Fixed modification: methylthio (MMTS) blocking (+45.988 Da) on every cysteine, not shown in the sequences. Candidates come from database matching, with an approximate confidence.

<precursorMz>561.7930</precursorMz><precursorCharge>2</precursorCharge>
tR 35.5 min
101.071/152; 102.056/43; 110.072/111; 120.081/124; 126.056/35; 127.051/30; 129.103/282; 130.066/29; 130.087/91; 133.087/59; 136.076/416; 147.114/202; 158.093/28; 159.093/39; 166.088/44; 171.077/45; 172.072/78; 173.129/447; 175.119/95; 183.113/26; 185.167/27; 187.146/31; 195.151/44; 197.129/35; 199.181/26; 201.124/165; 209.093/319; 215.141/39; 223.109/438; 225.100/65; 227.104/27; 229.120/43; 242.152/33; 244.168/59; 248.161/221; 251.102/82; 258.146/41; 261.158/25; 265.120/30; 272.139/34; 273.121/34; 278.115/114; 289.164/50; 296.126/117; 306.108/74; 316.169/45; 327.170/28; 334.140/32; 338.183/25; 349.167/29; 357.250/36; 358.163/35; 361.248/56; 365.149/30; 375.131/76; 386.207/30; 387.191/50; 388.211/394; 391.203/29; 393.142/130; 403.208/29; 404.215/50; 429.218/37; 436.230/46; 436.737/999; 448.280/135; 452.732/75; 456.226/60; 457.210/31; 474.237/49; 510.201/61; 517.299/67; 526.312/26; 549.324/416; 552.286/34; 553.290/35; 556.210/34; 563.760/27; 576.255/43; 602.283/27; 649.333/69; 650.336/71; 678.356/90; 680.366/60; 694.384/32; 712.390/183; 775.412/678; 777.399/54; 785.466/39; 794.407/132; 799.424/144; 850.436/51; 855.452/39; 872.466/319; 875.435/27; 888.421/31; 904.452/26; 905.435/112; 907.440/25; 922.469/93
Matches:
- SLQNYLQEK (99%)
Modified residues: none
Molecular formula: C49H79N13O17
Precursor error: -0.2 ppm
Intensity explained: 25%
Backbone bonds with an ion: 6 of 8
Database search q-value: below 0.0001
Observed mass: 1121.571 Da
Order not fixed by the main ion series: S1-L2, Q7-E8
Identified fragments: a2 173.129; imm Y 136.076; y1-H2O 129.103; y1 147.114; b2 201.124; imm Q 101.071; y6 794.407; y7-NH3 905.435; y7 922.469; y1-NH3 130.087; y7-H2O++ 452.732; y4 517.299; y5 680.366; y3-NH3 387.191; y3 404.215; imm E 102.056; y2-H2O 258.146; y3-H2O 386.207; b2-H2O 183.113; y7-H2O 904.452

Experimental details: The sample material stems from Saccharomyces cerevisiae. Sample details: material: mitochondria; method: Orbitrap Exploris 480, DDA positive mode. Digestion was done with trypsin.